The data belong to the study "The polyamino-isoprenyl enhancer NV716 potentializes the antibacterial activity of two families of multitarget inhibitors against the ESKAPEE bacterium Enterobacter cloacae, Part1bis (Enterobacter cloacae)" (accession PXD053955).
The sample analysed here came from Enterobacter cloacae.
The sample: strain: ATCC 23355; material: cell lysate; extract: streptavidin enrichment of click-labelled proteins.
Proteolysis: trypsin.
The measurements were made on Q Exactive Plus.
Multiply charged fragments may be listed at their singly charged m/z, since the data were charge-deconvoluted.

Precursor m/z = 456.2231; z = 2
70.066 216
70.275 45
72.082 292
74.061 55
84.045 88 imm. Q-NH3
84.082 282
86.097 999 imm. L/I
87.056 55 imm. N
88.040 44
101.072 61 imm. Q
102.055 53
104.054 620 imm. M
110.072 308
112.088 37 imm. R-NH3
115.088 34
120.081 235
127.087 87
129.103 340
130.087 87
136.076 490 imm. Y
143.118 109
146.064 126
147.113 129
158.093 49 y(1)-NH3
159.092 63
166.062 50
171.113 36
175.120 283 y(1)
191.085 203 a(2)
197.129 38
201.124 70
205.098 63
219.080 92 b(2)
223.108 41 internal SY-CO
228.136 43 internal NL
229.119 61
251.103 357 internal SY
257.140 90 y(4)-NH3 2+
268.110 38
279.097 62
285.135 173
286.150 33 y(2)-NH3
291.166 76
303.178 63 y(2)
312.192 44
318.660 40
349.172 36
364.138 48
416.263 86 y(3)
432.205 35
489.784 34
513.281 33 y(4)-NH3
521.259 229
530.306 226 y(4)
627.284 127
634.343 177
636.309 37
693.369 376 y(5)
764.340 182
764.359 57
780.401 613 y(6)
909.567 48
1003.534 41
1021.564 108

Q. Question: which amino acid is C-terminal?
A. Arginine (R).

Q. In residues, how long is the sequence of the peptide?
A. Peptide length = 7 residues.

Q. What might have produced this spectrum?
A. {"MSYNLQR": "99%"}

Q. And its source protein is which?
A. ATP-binding protein Uup (uup, A0A7H8UID7), residues 562 to 568.

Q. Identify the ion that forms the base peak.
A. m/z 86.097 is due to imm. L/I, that is, the immonium ion of leucine or isoleucine.